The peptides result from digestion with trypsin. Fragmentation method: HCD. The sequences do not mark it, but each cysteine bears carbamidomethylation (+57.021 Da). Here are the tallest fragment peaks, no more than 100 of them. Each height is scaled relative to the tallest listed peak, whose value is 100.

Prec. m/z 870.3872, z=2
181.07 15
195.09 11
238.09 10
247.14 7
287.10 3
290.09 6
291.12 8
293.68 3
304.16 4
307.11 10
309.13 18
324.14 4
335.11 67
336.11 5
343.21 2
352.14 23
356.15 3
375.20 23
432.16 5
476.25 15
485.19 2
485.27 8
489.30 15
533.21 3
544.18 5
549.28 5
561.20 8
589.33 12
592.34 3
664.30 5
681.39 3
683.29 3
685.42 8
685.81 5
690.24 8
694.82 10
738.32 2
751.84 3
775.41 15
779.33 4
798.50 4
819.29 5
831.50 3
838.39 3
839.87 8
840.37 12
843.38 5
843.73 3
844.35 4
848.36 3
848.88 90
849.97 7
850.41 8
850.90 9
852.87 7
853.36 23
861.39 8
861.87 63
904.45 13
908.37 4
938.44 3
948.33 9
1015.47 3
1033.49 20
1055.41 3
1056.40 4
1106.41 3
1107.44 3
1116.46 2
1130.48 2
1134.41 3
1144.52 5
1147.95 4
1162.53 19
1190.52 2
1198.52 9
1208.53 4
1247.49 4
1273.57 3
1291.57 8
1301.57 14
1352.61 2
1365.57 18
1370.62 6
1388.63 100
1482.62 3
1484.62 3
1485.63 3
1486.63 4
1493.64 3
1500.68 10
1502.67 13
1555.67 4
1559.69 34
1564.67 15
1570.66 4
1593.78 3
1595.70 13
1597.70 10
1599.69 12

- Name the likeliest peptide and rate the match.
  [Carbamyl]-HGNPEEEEWLTAER - 0.99

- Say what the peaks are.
  181.07 = b1, 238.09 = b2, 304.16 = y2, 324.14 = a3, 335.11 = b3-17, 352.14 = b3, 356.15 = int PEE, 375.20 = y3, 432.16 = b4-17, 476.25 = y4, 485.19 = int PEEE, 561.20 = b5-17, 589.33 = y5, 683.29 = b11^2, 685.81 = y11-18^2, 690.24 = b6-17, 694.82 = y11^2, 751.84 = y12^2, 775.41 = y6, 819.29 = b7-17, 861.39 = precursor-18^2, 861.87 = precursor-17^2, 904.45 = y7, 948.33 = b8-17, 1033.49 = y8, 1134.41 = b9-17, 1144.52 = y9-18, 1162.53 = y9, 1247.49 = b10-17, 1273.57 = y10-18, 1291.57 = y10, 1365.57 = b11, 1370.62 = y11-18, 1388.63 = y11, 1485.63 = y12-17, 1486.63 = y12-17 M+1, 1502.67 = y12, 1559.69 = y13

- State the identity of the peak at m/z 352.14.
  The peak at m/z 352.14 is the ion b3, which here means the first 3 residues (HGN), charge 1+.

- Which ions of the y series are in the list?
  y2, y3, y4, y5, y6, y7, y8, y9, y10, y11, y12 and y13.

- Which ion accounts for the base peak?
  That's y11 at m/z 1388.63, in other words the last 11 residues (PEEEEWLTAER), charge 1+.